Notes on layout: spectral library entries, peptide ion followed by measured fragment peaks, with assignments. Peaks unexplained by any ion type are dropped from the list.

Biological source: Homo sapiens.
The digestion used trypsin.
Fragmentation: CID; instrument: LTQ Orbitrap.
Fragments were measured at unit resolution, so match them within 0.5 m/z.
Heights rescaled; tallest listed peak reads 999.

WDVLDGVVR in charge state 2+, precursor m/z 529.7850
302.26,167 [b2]
373.19,108 [y3 or a3]
401.31,145 [b3]
520.36,999 [prec-H2O^2]
658.42,233 [y6]
757.45,221 [y7]
ID confidence: 99%